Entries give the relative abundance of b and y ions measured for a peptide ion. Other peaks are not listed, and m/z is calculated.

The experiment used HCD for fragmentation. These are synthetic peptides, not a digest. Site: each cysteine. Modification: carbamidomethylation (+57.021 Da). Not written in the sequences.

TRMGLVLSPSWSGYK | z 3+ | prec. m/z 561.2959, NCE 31
[147.113, 9] <y1>|[310.176, 3] <y2>
[329.689, 4] <b6²⁺>|[367.198, 8] <y3>
[386.231, 2] <b7²⁺>|[412.701, 49] <y7²⁺>
[429.747, 4] <b8²⁺>|[446.218, 4] <b4>
[454.230, 18] <y4>|[456.217, 9] <y8²⁺>
[559.302, 41] <b5>|[562.293, 15] <y10²⁺>
[640.309, 17] <y5>|[658.370, 100] <b6>
[727.341, 30] <y6>|[771.455, 37] <b7>
[824.394, 78] <y7>|[858.487, 16] <b8>
[911.426, 40] <y8>|[1024.510, 7] <y9>

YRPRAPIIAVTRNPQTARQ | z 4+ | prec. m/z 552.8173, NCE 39
[147.076, 100] <y1>|[287.166, 70] <b4²⁺>
[303.178, 6] <y2>|[320.172, 27] <b2>
[322.685, 12] <b5²⁺>|[350.690, 17] <y6²⁺>
[374.215, 6] <y3>|[427.753, 14] <b7²⁺>
[465.617, 14] <b12³⁺>|[475.262, 34] <y4>
[484.295, 23] <b8²⁺>|[503.632, 19] <b13³⁺>
[519.814, 47] <b9²⁺>|[522.302, 8] <y14³⁺>
[536.286, 20] <y9²⁺>|[569.348, 41] <b10²⁺>
[573.326, 8] <b4>|[578.669, 14] <b15³⁺>
[585.821, 30] <y10²⁺>|[598.015, 9] <y16³⁺>
[603.321, 23] <y5>|[612.352, 17] <b16³⁺>
[619.872, 16] <b11²⁺>|[621.339, 100] <y11²⁺>
[630.366, 62] <y17³⁺>|[636.031, 16] <b17³⁺>
[644.363, 6] <b5>|[677.881, 64] <y12²⁺>
[682.399, 16] <y18³⁺>|[697.923, 6] <b12²⁺>
[700.374, 50] <y6>|[734.423, 9] <y13²⁺>
[754.944, 5] <b13²⁺>|[782.950, 23] <y14²⁺>
[814.417, 14] <y7>|[818.468, 11] <y15²⁺>

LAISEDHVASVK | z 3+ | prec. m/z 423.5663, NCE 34
[147.113, 58] <y1>|[185.128, 68] <b2>
[246.181, 13] <y2>|[320.692, 13] <y6²⁺>
[333.213, 16] <y3>|[378.206, 21] <y7²⁺>
[404.250, 47] <y4>|[442.727, 8] <y8²⁺>
[486.243, 100] <y9²⁺>|[503.319, 30] <y5>
[542.785, 12] <y10²⁺>|[578.304, 2] <y11²⁺>
[640.378, 27] <y6>|[755.405, 37] <y7>
[884.447, 20] <y8>|[971.479, 87] <y9>

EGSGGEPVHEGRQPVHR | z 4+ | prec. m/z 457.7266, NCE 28
[175.119, 7] <y1>|[187.071, 10] <b2>
[331.125, 3] <b4>|[372.532, 19] <y9³⁺>
[405.555, 3] <y10³⁺>|[425.244, 14] <y7²⁺>
[437.906, 100] <y11³⁺>|[480.920, 4] <y12³⁺>
[489.765, 16] <y8²⁺>|[499.927, 41] <y13³⁺>
[508.299, 4] <y4>|[518.934, 75] <y14³⁺>
[547.945, 16] <y15³⁺>|[558.294, 45] <y9²⁺>
[566.952, 4] <y16³⁺>|[607.829, 12] <y10²⁺>
[656.355, 87] <y11²⁺>|[720.876, 2] <y12²⁺>
[749.387, 3] <y13²⁺>|[777.898, 3] <y14²⁺>

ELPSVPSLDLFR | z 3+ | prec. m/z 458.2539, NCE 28
[175.119, 25] <y1>|[218.139, 10] <y3²⁺>
[243.134, 26] <b2>|[275.653, 7] <y4²⁺>
[322.187, 54] <y2>|[340.187, 15] <b3>
[424.237, 10] <y7²⁺>|[435.271, 62] <y3>
[473.771, 7] <y8²⁺>|[550.298, 100] <y4>
[565.814, 13] <y10²⁺>|[750.414, 11] <y6>
[847.467, 89] <y7>|[946.536, 7] <y8>
[1033.568, 7] <y9>

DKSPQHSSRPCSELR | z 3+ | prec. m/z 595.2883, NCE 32
[175.119, 6] <y1>|[244.129, 19] <b2>
[288.203, 13] <y2>|[331.161, 15] <b3>
[502.751, 3] <y8²⁺>|[512.252, 4] <b9²⁺>
[546.267, 10] <y9²⁺>|[614.796, 20] <y10²⁺>
[678.826, 7] <y11²⁺>|[693.331, 2] <b6>
[727.352, 100] <y12²⁺>|[748.831, 5] <b13²⁺>
[761.361, 4] <y6>|[770.868, 73] <y13²⁺>

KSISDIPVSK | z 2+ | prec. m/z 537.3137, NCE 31
[147.113, 19] <y1>|[216.134, 27] <b2>
[234.145, 64] <y2>|[329.218, 8] <b3>
[333.213, 5] <y3>|[371.211, 4] <b7²⁺>
[416.250, 2] <b4>|[430.266, 100] <y4>
[464.261, 1] <b9²⁺>|[473.266, 1] <y9²⁺>
[531.277, 18] <b5>|[543.350, 35] <y5>
[644.361, 40] <b6>|[658.377, 12] <y6>
[741.414, 3] <b7>|[745.409, 48] <y7>
[840.483, 27] <b8>|[858.493, 41] <y8>
[927.515, 16] <b9>|[945.525, 82] <y9>

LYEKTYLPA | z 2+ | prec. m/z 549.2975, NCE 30
[187.108, 100] <y2>|[277.155, 7] <b2>
[300.192, 2] <y3>|[406.197, 3] <b3>
[456.247, 2] <b7²⁺>|[534.292, 4] <b4>
[635.340, 9] <b5>|[692.398, 2] <y6>
[798.403, 8] <b6>|[821.440, 5] <y7>
[911.487, 17] <b7>